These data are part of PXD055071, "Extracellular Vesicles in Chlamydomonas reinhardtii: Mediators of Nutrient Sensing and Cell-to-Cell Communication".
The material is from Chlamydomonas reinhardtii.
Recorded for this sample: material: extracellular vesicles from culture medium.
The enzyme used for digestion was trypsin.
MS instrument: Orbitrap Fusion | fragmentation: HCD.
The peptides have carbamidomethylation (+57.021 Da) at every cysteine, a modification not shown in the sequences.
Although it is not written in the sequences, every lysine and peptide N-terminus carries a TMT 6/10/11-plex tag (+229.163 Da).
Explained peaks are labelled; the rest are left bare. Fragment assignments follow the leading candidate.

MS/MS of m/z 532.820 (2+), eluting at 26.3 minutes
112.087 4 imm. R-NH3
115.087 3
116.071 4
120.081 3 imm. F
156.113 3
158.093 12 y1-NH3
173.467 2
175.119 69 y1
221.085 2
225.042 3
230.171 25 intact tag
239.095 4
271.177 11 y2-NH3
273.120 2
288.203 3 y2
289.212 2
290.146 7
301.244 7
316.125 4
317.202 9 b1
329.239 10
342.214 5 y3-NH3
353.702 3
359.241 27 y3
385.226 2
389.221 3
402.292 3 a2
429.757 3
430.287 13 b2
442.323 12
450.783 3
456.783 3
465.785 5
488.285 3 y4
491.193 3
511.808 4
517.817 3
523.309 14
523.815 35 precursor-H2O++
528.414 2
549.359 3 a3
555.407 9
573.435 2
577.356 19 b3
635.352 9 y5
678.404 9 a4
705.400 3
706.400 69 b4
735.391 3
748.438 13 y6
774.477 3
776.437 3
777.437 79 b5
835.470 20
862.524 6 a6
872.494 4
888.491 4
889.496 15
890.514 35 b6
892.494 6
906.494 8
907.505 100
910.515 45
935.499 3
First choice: SLFEALR
Confidence: 99%
Other candidates: n/a
Modified residues: only the fixed ones
Molecular formula: C46[13C]4H82N11[15N]O13
Theoretical neutral mass: 1063.6229 Da
Cleavages seen: 6 of 6
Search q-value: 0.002
Measured neutral mass: 1063.625 Da
Stretches of unproven order: none